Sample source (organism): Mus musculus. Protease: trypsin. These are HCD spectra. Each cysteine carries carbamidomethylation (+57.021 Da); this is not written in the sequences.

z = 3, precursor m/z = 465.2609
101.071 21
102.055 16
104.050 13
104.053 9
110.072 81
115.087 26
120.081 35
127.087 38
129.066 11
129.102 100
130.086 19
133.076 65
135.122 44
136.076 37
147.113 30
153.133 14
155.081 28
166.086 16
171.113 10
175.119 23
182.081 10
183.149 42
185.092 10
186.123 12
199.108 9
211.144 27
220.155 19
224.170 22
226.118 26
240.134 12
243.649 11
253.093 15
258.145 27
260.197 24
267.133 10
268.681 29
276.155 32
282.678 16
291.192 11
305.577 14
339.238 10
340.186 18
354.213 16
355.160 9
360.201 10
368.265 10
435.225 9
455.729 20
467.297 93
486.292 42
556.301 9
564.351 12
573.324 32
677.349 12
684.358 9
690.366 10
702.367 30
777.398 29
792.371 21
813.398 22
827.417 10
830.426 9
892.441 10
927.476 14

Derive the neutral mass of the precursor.
Take the m/z, subtract 1.00728, multiply what remains by 3, and you get 1392.761 Da.

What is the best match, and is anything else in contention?
AGKPLPQESPIEK (99%)

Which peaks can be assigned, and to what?
* 101.071 = a2
* 102.055 = imm(E)
* 120.081 = b3-18(2+)
* 129.066 = b2
* 129.102 = y1-18
* 130.086 = y1-17
* 147.113 = y1
* 240.134 = b3-17
* 243.649 = y4(2+)
* 258.145 = y2-18
* 276.155 = y2
* 282.678 = b6(2+)
* 339.238 = internal KPL
* 340.186 = internal PIE
* 354.213 = b4
* 355.160 = internal PQE
* 455.729 = y8-17(2+)
* 467.297 = b5
* 486.292 = y4
* 556.301 = y5-17
* 564.351 = b6
* 573.324 = y5
* 684.358 = y6-18
* 702.367 = y6
* 813.398 = y7-17
* 830.426 = y7
* 927.476 = y8

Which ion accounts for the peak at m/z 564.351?
m/z 564.351 is assigned as b6, that is, the first 6 residues (AGKPLP), charge 1+.